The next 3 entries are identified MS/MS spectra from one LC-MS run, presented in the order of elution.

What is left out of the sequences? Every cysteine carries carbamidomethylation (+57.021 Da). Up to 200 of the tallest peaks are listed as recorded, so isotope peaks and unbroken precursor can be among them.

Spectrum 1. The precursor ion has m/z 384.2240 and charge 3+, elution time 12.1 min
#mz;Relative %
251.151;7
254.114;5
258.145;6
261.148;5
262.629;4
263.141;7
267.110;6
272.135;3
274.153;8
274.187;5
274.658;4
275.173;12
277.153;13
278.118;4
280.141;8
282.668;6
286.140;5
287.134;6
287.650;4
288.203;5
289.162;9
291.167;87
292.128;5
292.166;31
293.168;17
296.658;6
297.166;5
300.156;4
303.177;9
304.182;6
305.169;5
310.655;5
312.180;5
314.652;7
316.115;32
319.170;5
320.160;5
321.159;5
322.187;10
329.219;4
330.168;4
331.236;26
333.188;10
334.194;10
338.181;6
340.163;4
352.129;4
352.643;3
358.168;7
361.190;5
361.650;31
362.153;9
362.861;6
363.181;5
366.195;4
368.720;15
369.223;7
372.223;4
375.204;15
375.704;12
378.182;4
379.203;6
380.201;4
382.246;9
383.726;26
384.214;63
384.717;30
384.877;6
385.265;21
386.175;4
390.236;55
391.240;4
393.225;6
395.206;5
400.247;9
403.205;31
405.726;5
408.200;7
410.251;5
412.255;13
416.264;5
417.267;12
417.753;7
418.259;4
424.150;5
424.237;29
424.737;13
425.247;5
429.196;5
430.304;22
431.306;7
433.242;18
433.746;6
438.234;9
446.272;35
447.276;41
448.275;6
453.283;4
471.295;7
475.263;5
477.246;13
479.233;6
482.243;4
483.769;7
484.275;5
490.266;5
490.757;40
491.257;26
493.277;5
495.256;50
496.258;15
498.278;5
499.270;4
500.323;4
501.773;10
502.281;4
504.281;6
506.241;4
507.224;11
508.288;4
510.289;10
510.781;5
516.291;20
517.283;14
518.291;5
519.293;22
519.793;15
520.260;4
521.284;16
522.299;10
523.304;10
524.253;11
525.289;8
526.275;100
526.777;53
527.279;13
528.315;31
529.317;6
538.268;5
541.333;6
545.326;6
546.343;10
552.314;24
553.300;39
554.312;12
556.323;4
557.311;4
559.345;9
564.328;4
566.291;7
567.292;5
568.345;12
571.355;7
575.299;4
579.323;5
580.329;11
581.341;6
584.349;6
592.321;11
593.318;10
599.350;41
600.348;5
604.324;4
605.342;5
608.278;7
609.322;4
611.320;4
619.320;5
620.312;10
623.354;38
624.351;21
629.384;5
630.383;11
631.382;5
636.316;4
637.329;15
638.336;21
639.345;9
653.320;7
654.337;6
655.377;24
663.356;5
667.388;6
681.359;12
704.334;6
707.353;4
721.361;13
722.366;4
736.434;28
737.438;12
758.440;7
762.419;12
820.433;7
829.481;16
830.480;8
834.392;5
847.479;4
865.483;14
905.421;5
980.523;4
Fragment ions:
- 261.148: b5^2
- 322.187: b3
- 331.236: y3
- 361.190: b7^2
- 393.225: b4
- 430.304: y4
- 431.306: y4 13C
- 475.263: y9-NH3^2
- 483.769: y9^2
- 484.275: y9^2 13C
- 510.289: y10-H2O^2
- 510.781: y10-NH3^2
- 519.293: y10^2
- 519.793: y10^2 13C
- 521.284: b5
- 541.333: y5-H2O
- 559.345: y5
- 564.328: a6
- 575.299: b6-NH3
- 592.321: b6
- 630.383: y6
- 631.382: y6 13C
- 704.334: b7-NH3
- 721.361: b7
- 722.366: b7 13C
- 758.440: y7
- 820.433: b8
- 829.481: y8
- 830.480: y8 13C
Peptide: IAHAQAEVLAK - 0.90
Chemical formula: C51H87N15O15
Error: -0.4 ppm
Cleavage: one end was not made by the enzyme

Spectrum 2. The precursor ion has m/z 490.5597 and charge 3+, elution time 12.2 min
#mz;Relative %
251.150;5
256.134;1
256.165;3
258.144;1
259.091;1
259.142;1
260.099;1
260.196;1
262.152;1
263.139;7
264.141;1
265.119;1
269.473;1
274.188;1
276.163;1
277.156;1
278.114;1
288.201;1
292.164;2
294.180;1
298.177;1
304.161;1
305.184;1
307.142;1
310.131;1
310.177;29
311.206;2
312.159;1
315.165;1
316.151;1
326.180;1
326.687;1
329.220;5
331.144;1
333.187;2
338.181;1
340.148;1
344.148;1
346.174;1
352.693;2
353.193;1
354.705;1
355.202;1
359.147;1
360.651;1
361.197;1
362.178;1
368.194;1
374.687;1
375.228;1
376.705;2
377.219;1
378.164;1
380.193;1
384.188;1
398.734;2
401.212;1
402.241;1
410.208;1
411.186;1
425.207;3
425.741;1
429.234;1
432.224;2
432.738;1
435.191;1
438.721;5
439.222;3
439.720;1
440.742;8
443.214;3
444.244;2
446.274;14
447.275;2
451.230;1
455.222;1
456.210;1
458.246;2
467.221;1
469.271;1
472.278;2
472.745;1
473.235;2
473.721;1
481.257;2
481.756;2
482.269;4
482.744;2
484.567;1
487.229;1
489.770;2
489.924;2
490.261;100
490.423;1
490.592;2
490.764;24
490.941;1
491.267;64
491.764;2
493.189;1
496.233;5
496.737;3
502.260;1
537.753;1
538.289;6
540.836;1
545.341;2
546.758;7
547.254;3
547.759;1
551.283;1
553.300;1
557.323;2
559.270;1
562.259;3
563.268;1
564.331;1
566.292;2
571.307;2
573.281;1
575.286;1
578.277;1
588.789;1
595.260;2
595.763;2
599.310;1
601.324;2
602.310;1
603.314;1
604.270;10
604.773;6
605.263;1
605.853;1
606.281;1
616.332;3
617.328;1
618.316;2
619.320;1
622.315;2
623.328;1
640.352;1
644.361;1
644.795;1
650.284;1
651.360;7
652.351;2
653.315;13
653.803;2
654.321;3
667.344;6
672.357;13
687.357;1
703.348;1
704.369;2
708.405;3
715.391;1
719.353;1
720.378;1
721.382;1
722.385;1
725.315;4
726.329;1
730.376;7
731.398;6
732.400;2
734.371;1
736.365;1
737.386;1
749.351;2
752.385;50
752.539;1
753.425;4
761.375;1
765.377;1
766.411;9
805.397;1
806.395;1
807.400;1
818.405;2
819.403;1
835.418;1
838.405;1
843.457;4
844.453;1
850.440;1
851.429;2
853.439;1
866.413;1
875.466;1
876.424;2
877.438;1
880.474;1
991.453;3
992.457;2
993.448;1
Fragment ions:
- 263.139: b2
- 264.141: b2 13C
- 305.184: y3
- 352.693: y6^2
- 353.193: y6^2 13C
- 378.164: b3
- 410.208: y7^2
- 438.721: y8^2
- 439.222: y8^2 13C
- 439.720: y8^2 13C2
- 487.229: y9-H2O^2
- 496.233: y9^2
- 496.737: y9^2 13C
- 537.753: y10-H2O^2
- 546.758: y10^2
- 595.260: y11-H2O^2
- 595.763: y11-NH3^2
- 604.270: y11^2
- 604.773: y11^2 13C
- 644.795: y12-H2O^2
- 653.803: y12^2
- 687.357: y6-NH3
- 876.424: y8
- 991.453: y9
- 992.457: y9 13C
Peptide: YVDTN[Deamidated]GDGRWTGK - 0.90
Chemical formula: C63H92N18O23
Error: -0.7 ppm

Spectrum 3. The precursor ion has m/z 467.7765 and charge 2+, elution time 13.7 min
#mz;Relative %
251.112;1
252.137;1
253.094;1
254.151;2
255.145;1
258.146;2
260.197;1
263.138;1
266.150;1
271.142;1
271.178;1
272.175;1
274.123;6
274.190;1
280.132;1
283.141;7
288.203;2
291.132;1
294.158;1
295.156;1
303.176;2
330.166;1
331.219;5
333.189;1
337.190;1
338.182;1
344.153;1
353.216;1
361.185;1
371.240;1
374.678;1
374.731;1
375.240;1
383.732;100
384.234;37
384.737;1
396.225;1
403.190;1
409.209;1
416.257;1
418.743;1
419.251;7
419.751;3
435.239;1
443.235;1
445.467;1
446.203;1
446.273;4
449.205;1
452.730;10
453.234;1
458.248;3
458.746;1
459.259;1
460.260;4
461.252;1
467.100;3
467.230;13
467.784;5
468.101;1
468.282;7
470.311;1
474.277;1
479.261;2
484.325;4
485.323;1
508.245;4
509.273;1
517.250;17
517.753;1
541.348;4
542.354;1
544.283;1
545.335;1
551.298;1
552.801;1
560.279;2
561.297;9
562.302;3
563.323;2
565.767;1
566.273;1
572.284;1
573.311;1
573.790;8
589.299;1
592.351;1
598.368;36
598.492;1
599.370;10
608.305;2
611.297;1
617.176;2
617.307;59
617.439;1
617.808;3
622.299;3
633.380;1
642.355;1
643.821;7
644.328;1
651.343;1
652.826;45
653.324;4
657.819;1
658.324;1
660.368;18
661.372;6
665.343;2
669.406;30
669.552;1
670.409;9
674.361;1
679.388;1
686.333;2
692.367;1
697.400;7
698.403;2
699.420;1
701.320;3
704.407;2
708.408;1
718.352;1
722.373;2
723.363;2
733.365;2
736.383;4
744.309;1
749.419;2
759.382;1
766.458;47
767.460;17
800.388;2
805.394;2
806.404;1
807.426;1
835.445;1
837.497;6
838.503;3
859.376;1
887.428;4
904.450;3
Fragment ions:
- 254.151: internal GPV
- 266.150: b3
- 271.178: y5^2
- 283.141: internal PAGG
- 288.203: y2
- 337.190: b4
- 383.732: y8^2
- 384.234: y8^2 13C
- 384.737: y8^2 13C2
- 419.251: y9^2
- 419.751: y9^2 13C
- 479.261: internal PAGGPV
- 484.325: y4
- 541.348: y5
- 542.354: y5 13C
- 598.368: y6
- 599.370: y6 13C
- 669.406: y7
- 670.409: y7 13C
- 766.458: y8
- 767.460: y8 13C
- 837.497: y9
- 838.503: y9 13C
Peptide: PAPAGGPVLR - 0.99
Chemical formula: C42H71N13O11
Error: -1.2 ppm

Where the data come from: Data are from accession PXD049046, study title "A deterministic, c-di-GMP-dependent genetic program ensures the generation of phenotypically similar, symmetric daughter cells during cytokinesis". Origin (species): Myxococcus xanthus. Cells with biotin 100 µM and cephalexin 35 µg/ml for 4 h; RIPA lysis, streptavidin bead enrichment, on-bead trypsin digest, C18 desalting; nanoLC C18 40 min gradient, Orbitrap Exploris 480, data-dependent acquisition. Cleaved with trypsin. Mass spectrometer: Orbitrap Exploris 480. Fragmentation method: HCD.